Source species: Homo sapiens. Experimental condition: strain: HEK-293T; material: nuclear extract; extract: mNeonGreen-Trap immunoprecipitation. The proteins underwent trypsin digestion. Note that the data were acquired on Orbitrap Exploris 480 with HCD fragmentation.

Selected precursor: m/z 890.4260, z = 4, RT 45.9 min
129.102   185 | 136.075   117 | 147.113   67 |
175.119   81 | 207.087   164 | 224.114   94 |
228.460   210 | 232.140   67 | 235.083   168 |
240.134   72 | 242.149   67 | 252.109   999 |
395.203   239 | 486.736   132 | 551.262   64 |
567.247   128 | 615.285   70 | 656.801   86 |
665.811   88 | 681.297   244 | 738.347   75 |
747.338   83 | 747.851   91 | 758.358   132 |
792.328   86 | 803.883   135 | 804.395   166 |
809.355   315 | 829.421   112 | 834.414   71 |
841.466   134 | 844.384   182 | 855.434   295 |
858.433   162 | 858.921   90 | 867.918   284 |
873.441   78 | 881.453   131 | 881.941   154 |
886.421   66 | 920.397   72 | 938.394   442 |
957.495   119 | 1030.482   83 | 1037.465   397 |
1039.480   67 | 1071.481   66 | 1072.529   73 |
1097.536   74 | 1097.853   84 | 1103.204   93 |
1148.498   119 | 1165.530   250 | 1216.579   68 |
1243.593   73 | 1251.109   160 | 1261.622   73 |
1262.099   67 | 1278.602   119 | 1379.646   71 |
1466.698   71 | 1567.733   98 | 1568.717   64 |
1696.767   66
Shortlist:
1. HNPTVTGHQEQTYLQKETSTLQVEQNGDYGR (high, 99%)
Mods: none
Calculated mass: 3557.6771 Da
Error: -0.6 ppm
Intensity explained: 62%
From protein: La-related protein 4 (LARP4, Q71RC2)
Protein positions: 413-443
Observed mass: 3557.675 Da
Peak labels:
immonium Y 136.08
y1 175.12
a2 224.11
y2 232.14
b2-17 235.08
int. LQ 242.15
b2 252.11
y3 395.20
b9(2+) 486.74
b10(2+) 551.26
y5 567.25
b11(2+) 615.29
b12-18(2+) 656.80
b12(2+) 665.81
y6 681.30
b13-18(2+) 738.35
b13(2+) 747.34
y7-17 792.33
b14(2+) 803.88
y7 809.36
b15-18(2+) 858.92
b15(2+) 867.92
y8-18 920.40
y8 938.39
y9 1037.47
y29(3+) 1103.20
y10-17 1148.50
y10 1165.53
b22(2+) 1261.62
y11 1278.60
y12 1379.65
y13 1466.70
y14 1567.73
y15 1696.77